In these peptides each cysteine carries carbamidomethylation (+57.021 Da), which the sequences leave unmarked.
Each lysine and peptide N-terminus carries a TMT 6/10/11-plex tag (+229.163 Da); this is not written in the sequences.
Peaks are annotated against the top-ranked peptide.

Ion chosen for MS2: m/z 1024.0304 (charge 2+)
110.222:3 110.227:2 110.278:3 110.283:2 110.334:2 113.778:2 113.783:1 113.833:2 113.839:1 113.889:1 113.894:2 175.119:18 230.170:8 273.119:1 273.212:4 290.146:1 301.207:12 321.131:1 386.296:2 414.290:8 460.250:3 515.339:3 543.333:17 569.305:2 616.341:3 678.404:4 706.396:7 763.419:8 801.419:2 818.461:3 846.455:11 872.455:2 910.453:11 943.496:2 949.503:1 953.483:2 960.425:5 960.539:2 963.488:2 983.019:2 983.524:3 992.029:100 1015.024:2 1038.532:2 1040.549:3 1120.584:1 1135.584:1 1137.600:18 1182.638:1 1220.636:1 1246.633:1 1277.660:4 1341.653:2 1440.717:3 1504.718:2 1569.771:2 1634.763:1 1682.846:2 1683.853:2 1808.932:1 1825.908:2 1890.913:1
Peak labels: 175.119 is y1+ +R; 290.146 is y2+ +D; 460.250 is y4+ +GI; 616.341 is y6+ +GV; 801.419 is y8+ +GQ; 872.455 is y9+ +A; 943.496 is y10+ +A; 1040.549 is y11+ +P; 1137.600 is y12+ +P; 569.305 is y12++; 1341.653 is y14+ +GM[Oxidation]; 1504.718 is y15+ +Y; 301.207 is b1+ +A; 414.290 is b2+ +L; 543.333 is b3+ +E; 706.396 is b4+ +Y; 763.419 is b5+ +G; 910.453 is b6+ +M[Oxidation]; 1246.633 is b10+; 273.119 is y2-NH3+; 1220.636 is y13-CH4SO+; 1277.660 is y14-CH4SO+; 1440.717 is y15-CH4SO+; 1569.771 is y16-CH4SO+; 1682.846 is y17-CH4SO+; 846.455 is b6-CH4SO+; 1182.638 is b10-CH4SO+; 1808.932 is b17-CH4SO+; 273.212 is a1+; 386.296 is a2+; 515.339 is a3+; 678.404 is a4+; 992.029 is p-CH4SO++; 1015.024 is p-H2O++; 230.170 is tag ion; 1683.853 is y17-CH4SO+ isotope
Call: ALEYGM[Oxidation]PPAAGQGVGIDR (secure, 99%)
Calculated mass: 2046.0407 Da
Precursor mass error: +2.7 ppm
Backbone bonds with an ion: 14 of 17
Protein: Lysine--tRNA ligase (lysS, A0ABX6NL36)
Residues: 460-477
Taxon: Oceanidesulfovibrio marinus
Measured neutral mass: 2046.046 Da

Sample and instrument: The sample is from Oceanidesulfovibrio marinus. Recorded for this sample: run type: fraction series; strain: CS1; material: cells. Proteolytic enzyme: trypsin. The measurements used Q Exactive Plus as the mass spectrometer and HCD for fragmentation.